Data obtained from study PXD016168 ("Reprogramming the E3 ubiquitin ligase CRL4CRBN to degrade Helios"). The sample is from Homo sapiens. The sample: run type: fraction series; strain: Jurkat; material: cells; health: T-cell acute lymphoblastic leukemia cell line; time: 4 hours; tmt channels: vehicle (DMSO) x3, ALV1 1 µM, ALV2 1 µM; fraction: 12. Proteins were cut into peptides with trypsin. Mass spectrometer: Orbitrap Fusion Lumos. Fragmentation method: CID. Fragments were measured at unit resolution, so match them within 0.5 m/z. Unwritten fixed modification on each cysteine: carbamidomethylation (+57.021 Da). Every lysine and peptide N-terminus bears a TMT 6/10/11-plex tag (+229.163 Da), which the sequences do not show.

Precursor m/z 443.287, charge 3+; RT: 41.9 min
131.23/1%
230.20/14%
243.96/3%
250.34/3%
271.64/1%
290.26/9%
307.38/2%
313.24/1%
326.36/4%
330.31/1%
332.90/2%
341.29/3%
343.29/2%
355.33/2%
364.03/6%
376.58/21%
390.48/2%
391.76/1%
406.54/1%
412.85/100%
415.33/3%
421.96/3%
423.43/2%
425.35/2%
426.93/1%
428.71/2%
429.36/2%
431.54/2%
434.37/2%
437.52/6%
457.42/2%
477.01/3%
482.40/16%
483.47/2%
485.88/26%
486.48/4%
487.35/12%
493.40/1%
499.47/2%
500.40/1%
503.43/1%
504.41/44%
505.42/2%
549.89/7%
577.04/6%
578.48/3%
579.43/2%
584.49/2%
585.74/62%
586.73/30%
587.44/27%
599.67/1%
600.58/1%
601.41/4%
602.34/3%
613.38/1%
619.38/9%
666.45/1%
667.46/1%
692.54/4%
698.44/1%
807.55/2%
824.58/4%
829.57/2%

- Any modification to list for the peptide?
  No, none.

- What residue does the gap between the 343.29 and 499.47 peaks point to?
  Delta = 156.18; match: arginine (R) (residue mass 156.10).

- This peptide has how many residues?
  The peptide has 7 residues.

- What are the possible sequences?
  LRPLDQK (0.99)

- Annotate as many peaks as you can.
  376.58 is y1, 504.41 is y2, 619.38 is y3, 829.57 is y5, 415.33 is y5(2+), 343.29 is b1, 499.47 is b2, 250.34 is b2(2+), 824.58 is b5, 412.85 is b5(2+), 477.01 is b6(2+), 486.48 is y2-H2O, 487.35 is y2-NH3, 601.41 is y3-H2O, 482.40 is b2-NH3, 578.48 is b3-H2O, 483.47 is b2-NH3 isotope, 505.42 is y2 isotope

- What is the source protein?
  Neuroguidin (NGDN, Q8NEJ9), residues 99 to 105.

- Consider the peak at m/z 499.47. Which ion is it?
  Ion: b2. m/z: 499.47. Corresponds to the first 2 residues (LR), charge 1+.

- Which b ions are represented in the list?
  b1, b2, b5 and b6.

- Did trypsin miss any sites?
  Missed cleavages: none.